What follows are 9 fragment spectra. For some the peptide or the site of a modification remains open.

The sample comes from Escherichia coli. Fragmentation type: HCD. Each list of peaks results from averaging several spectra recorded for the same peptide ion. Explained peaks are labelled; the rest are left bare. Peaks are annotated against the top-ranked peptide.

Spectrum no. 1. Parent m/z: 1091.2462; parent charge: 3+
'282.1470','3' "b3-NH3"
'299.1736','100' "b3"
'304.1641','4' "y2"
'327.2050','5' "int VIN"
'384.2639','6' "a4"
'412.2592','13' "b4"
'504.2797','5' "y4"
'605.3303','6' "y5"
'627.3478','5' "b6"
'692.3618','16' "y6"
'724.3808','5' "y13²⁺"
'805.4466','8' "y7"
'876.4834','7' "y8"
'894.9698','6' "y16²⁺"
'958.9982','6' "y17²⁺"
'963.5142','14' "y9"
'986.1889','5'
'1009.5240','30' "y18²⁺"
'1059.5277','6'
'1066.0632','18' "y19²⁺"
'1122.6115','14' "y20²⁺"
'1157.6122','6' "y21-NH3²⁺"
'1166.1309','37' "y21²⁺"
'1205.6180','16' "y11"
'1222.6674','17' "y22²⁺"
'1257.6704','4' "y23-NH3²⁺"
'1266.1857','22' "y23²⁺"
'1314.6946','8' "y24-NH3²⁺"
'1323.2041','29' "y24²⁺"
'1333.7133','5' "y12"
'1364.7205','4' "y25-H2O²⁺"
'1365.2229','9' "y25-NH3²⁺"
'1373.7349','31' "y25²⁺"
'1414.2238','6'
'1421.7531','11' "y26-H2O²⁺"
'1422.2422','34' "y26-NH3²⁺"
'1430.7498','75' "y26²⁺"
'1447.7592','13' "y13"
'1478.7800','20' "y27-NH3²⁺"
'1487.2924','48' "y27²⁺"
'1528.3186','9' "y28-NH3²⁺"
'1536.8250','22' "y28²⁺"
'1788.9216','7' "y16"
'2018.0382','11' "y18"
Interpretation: AQVINTNSLSLITQNNINKNQSALSTSIER
P(correct): 0.99
Stretches of unproven order: A1-Q2, N15-I17, N20-Q21, S27-I28, E29-R30

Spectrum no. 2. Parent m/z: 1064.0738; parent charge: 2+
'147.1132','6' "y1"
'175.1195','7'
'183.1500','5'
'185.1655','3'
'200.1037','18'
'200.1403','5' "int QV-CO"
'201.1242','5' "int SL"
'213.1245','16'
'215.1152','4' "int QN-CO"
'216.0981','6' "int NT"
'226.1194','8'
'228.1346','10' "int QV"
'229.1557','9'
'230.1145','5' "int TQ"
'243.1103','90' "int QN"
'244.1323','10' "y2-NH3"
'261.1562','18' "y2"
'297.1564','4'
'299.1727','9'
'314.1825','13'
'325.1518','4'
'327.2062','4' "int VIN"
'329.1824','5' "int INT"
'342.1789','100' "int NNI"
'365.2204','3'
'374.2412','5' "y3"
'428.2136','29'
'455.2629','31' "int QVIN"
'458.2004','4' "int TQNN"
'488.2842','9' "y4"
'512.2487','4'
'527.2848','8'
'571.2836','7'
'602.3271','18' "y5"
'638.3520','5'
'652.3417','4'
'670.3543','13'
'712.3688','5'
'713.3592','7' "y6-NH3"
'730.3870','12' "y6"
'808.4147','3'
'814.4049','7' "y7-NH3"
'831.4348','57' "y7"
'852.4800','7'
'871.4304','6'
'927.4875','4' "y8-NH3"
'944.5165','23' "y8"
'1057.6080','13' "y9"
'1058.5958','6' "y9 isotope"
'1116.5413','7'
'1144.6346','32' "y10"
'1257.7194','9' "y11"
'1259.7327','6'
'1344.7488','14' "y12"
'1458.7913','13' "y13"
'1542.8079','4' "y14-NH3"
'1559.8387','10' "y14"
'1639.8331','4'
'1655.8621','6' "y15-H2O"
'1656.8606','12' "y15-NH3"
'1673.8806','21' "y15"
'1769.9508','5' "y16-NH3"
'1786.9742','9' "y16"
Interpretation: (ac)-AQVINTNSLSLITQNNINK
P(correct): 0.98
Protein match: Flagellin (fliC, P04949); Stretches of unproven order: A1-V3

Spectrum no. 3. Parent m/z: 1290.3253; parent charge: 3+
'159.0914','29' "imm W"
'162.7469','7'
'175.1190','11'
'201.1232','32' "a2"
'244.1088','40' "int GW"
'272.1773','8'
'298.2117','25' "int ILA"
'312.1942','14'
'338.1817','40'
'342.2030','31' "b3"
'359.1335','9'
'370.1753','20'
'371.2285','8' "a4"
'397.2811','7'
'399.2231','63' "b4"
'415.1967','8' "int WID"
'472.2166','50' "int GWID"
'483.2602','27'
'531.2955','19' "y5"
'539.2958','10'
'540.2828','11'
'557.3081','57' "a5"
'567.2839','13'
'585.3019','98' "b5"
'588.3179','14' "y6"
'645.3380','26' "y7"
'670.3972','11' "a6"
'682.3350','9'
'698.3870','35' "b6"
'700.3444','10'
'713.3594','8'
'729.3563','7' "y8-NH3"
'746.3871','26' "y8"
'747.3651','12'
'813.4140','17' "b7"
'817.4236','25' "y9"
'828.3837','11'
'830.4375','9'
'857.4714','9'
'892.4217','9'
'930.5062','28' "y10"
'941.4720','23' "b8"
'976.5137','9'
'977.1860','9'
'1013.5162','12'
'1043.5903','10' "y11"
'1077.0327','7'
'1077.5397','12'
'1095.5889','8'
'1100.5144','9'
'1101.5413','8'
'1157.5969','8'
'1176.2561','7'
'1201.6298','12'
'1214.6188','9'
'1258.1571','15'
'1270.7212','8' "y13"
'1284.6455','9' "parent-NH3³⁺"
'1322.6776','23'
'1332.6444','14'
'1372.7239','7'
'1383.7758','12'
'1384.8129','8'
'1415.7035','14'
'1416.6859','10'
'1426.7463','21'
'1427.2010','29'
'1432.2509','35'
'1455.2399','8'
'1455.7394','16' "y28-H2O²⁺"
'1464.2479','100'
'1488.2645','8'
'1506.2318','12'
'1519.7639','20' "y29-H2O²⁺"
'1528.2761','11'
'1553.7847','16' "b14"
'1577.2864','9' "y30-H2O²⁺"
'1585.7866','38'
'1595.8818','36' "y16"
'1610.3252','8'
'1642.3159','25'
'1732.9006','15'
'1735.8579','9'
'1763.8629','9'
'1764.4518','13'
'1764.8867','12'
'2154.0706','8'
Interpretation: DLIGWIDQPSVELSN(deam)ALM(ox)HHPDINLILATGGPGMVK
P(correct): 0.80
Other candidates: DLIGWIDQ(deam)PSVELSNALM(ox)HHPDINLILATGGPGMVK - 0.15
The peaks do not settle the modification site.
Protein match: Bifunctional aldehyde-alcohol dehydrogenase AdhE (adhE, P0A9Q7)

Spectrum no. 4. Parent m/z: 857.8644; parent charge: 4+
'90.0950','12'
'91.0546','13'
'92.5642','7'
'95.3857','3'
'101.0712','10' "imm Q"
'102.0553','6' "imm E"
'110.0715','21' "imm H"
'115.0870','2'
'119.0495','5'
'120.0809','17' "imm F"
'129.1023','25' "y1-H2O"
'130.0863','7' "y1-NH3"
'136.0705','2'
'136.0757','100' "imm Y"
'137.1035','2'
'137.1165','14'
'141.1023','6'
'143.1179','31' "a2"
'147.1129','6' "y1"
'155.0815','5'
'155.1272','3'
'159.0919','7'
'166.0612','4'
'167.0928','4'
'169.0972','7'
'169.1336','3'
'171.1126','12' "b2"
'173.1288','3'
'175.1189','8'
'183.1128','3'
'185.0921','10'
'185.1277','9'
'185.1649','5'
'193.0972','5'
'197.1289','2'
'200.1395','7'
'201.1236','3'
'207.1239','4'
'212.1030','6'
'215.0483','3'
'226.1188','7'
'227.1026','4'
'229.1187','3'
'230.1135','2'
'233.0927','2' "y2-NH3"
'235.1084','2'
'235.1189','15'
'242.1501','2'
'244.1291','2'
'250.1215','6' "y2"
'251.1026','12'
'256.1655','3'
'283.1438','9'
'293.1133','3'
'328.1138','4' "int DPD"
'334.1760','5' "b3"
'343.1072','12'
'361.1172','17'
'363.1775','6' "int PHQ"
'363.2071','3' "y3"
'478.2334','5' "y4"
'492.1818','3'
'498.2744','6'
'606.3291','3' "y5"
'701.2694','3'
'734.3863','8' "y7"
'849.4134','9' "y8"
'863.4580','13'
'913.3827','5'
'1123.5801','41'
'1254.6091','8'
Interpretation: AVYFPHQASN(deam)YDPDYDYECATQDGAKDLCK
P(correct): 0.90
Protein match: Outer membrane protein assembly factor BamA (bamA, P0A940); Stretches of unproven order: A1-V2, F4-Q22, G24-A25

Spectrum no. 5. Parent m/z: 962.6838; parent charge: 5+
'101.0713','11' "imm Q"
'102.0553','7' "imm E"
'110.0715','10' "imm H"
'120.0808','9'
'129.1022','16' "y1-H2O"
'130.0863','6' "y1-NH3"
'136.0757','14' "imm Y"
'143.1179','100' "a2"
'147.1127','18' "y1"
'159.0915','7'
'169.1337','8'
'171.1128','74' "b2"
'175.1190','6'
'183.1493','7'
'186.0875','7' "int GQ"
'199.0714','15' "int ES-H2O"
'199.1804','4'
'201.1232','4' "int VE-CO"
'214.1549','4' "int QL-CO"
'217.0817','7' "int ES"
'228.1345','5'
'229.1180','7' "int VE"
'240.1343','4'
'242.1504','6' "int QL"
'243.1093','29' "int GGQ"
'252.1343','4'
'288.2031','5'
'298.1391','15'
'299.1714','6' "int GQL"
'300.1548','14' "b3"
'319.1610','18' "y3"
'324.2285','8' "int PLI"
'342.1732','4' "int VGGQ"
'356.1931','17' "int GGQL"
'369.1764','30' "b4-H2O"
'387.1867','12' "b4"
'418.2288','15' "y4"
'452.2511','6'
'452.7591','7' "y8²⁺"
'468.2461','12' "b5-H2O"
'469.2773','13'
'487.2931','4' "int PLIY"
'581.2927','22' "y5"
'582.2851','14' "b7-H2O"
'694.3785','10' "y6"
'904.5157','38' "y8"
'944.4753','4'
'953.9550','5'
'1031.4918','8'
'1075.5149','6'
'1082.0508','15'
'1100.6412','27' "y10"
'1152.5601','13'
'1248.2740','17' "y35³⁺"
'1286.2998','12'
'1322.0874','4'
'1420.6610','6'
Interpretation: AVESVGGQLLITADHGNAEQM(ox)RDPATGQAHTAHTN(deam)LPVPLIYVGDK
P(correct): 0.50
Other candidates: AVESVGGQLLITADHGN(deam)AEQM(ox)RDPATGQAHTAHTNLPVPLIYVGDK - 0.40
The peaks do not settle the modification site.
Protein match: 2,3-bisphosphoglycerate-independent phosphoglycerate mutase (gpmI, P37689)

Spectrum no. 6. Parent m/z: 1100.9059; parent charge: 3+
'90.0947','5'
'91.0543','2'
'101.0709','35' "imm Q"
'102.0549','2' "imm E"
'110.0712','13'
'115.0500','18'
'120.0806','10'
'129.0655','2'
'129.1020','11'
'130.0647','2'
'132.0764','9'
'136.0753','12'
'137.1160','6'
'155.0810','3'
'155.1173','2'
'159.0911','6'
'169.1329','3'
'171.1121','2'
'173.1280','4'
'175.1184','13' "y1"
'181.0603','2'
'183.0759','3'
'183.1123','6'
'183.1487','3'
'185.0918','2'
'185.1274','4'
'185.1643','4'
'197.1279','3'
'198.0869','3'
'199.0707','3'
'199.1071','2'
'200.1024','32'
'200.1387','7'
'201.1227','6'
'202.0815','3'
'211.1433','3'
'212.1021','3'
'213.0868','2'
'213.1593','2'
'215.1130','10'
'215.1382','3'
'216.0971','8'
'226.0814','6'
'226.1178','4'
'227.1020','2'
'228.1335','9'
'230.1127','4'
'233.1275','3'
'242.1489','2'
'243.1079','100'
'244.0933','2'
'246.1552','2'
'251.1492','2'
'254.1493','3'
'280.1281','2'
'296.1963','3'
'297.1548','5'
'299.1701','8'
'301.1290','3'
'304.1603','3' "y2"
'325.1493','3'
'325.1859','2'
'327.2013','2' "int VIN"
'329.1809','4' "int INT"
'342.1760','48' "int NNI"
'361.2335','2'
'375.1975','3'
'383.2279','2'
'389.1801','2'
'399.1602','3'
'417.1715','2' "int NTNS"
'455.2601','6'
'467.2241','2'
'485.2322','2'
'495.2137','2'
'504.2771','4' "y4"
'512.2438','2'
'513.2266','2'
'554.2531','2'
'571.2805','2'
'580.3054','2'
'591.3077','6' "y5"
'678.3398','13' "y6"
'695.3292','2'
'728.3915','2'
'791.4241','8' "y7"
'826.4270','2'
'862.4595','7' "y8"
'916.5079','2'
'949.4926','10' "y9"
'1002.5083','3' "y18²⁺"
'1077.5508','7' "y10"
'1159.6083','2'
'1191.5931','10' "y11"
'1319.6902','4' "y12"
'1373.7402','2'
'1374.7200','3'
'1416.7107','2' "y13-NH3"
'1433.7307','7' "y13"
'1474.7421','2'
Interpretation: (ac)-AQ(deam)VINTNSLSLITQNNINKNQSALSSSIER
P(correct): 0.85
Protein match: Flagellin (fliC, P04949); Stretches of unproven order: A1-I12, T13-I17, S27-I28

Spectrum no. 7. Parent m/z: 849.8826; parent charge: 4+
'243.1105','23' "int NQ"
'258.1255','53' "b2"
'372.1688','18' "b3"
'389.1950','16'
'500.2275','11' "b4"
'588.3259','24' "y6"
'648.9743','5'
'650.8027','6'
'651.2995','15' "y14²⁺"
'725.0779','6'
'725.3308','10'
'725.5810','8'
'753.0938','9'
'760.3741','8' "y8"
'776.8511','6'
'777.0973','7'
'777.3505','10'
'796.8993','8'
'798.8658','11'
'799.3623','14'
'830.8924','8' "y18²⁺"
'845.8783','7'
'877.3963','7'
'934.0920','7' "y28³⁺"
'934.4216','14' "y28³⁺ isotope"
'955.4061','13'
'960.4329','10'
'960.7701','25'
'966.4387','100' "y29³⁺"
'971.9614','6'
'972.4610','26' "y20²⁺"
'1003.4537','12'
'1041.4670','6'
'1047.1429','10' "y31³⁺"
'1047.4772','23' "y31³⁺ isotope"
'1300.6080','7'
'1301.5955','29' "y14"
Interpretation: AWNQPGNNGQDRDPWGSSKPGGNSEGN(deam)GNKGGR
P(correct): 0.90
Protein match: Modulator of FtsH protease HflK (hflK, P0ABC7); Stretches of unproven order: A1-W2, G6-D13, P14-W15, G16-K19, P20-E25, G26-N27, G28-R33

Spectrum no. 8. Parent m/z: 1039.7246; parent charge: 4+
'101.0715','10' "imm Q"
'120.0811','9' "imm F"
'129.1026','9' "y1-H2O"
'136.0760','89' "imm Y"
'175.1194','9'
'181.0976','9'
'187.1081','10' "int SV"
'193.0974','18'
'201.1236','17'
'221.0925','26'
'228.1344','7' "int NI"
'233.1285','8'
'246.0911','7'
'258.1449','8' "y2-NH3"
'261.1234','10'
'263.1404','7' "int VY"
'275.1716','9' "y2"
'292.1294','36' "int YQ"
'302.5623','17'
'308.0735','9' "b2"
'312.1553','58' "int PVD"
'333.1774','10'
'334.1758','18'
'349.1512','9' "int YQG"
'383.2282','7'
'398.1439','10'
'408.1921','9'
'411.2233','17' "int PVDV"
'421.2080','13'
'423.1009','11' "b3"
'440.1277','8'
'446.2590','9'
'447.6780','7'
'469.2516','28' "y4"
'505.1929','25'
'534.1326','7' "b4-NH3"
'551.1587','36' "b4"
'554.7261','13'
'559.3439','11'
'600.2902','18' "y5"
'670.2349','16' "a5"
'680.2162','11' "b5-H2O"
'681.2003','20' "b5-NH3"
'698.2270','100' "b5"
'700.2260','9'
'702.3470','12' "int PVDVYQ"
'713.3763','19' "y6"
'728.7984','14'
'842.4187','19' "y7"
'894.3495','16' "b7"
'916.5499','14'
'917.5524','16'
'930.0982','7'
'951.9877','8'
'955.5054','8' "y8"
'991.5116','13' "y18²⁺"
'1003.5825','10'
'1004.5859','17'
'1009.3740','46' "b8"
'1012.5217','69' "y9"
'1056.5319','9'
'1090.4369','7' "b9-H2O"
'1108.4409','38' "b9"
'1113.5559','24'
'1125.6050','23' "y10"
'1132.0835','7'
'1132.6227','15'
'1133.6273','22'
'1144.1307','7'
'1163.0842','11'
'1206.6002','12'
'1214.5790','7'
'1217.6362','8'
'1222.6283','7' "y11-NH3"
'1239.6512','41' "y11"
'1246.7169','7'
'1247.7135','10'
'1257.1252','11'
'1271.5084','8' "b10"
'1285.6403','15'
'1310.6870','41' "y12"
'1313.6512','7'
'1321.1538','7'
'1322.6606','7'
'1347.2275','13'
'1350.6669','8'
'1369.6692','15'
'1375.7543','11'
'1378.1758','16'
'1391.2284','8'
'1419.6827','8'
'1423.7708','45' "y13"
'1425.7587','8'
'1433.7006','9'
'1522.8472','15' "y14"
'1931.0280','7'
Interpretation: C(cam)M(ox)DQFPVDVYQGGAGTSVN(deam)MN(deam)TNEVLANIGLELMGHQK
P(correct): 0.55
Other candidates: C(cam)M(ox)DQFPVDVYQGGAGTSVN(deam)MNTN(deam)EVLANIGLELMGHQK - 0.40; C(cam)M(ox)DQFPVDVYQGGAGTSVNMN(deam)TN(deam)EVLANIGLELMGHQK - 0.05
The peaks do not settle the modification site.
Protein match: Aspartate ammonia-lyase (aspA, P0AC38)

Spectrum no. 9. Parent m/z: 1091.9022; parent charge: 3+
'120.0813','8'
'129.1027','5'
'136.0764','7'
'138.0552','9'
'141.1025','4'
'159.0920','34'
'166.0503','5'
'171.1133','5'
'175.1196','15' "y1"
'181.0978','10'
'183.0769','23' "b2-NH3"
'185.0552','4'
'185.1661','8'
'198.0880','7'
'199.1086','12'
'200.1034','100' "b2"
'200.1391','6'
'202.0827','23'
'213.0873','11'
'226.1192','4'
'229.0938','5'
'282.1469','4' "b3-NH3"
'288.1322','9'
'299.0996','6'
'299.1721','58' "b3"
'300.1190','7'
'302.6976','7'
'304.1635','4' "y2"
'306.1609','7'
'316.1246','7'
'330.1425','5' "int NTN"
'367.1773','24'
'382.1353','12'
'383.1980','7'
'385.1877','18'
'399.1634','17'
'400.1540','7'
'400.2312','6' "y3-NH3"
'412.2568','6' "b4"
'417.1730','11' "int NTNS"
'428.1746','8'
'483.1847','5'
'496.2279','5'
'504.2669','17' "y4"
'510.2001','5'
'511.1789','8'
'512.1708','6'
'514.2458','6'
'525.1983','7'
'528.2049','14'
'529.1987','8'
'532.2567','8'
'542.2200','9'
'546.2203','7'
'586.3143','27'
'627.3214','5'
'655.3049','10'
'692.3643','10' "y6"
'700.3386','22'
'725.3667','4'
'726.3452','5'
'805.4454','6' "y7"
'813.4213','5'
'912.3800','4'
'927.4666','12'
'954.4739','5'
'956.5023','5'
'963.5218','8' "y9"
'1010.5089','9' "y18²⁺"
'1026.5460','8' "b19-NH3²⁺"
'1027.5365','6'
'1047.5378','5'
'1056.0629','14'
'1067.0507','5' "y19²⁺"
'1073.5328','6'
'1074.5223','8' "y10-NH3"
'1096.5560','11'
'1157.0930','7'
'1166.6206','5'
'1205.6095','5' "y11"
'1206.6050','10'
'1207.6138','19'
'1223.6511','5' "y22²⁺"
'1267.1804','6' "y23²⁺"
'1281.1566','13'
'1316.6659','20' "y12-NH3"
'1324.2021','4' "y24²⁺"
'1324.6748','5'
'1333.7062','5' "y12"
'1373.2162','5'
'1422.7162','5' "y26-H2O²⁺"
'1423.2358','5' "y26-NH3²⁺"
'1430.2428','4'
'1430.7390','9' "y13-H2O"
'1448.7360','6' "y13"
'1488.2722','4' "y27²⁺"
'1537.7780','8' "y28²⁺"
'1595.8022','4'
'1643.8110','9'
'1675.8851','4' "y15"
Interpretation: AQVINTNSLSLITQN(deam)NIN(deam)KNQSALSTSIER
P(correct): 0.50
Other candidates: AQVINTNSLSLITQNN(deam)IN(deam)KNQSALSTSIER - 0.25; AQVINTNSLSLITQN(deam)N(deam)INKNQSALSTSIER - 0.15; AQVINTNSLSLITQN(deam)NINKN(deam)QSALSTSIER - 0.05
The peaks do not settle the modification site.